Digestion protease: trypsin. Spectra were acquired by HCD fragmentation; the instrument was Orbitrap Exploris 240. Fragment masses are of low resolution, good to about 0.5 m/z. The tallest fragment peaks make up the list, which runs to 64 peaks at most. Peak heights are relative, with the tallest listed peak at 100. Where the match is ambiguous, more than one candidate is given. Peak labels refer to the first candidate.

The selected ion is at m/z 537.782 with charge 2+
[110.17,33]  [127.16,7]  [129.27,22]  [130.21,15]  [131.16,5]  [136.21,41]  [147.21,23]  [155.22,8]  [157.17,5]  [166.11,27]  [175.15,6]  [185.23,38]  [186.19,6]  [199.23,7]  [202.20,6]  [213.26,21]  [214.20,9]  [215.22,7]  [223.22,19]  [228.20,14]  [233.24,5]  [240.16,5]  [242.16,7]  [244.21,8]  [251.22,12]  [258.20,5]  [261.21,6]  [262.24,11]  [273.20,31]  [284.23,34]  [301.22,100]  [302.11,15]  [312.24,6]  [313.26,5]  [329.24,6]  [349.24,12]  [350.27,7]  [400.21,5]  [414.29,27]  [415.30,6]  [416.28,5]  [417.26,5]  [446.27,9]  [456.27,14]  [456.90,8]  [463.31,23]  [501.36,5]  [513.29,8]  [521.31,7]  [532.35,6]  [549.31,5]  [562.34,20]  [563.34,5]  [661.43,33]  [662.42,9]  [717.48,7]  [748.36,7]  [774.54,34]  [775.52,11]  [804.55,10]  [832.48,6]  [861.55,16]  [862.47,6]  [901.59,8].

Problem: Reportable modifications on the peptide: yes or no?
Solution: None.

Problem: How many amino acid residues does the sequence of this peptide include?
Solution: Peptide length = 9 residues.

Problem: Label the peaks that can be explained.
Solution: 301.22 b2, 774.54 y7, 661.43 y6, 110.17 imm H, 273.20 a2, 414.29 b3, 463.31 y4, 147.21 y1, 129.27 y1-H2O, 562.34 y5, 223.22 y4-H2O²⁺, 349.24 y3, 775.52 y7 iso1, 262.24 y2, 662.42 y6 iso1, 446.27 y4-NH3, 244.21 y2-H2O, 513.29 b4, 415.30 b3 iso1, 563.34 y5 iso1

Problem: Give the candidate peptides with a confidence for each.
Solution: YHIVVNSDK 99%

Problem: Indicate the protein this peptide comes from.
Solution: Hexamerin 70b (Hex70b, Q6J4Q1), residues 500 to 508.

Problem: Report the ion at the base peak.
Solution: m/z 301.22 corresponds to b2, i.e. the first 2 residues (YH), charge 1+.

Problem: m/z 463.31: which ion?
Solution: The m/z 463.31 peak is y4, meaning the last 4 residues (NSDK), charge 1+.